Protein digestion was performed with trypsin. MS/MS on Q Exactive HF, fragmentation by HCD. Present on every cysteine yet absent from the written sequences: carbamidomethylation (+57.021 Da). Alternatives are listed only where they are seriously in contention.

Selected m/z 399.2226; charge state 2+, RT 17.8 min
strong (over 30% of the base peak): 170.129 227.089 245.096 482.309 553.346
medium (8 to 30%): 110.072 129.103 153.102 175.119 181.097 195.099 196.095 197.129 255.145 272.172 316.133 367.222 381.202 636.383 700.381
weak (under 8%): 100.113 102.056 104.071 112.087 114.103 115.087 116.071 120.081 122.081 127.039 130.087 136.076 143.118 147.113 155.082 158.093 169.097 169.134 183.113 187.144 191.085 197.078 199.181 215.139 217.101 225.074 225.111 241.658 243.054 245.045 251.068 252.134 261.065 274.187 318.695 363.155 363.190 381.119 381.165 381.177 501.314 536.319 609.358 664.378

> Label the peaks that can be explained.
175.119 [y1] | 272.172 [y2] | 482.309 [y4] | 241.658 [y4++] | 553.346 [y5] | 700.381 [y6] | 245.096 [b2] | 316.133 [b3] | 158.093 [y1-NH3] | 255.145 [y2-NH3] | 536.319 [y5-NH3] | 636.383 [y6-CH4SO] | 181.097 [b2-CH4SO] | 252.134 [b3-CH4SO] | 217.101 [a2] | 367.222 [precursor-CH4SO++] | 112.087 [Imm-R-NH3]

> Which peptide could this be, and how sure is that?
PM(ox)APLPR
How sure: very strong, 99%
Close rivals: none in contention

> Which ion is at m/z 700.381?
The peak at m/z 700.381 is the ion y6, which here means the last 6 residues (MAPLPR), charge 1+.

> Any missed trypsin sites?
Missed sites: 0.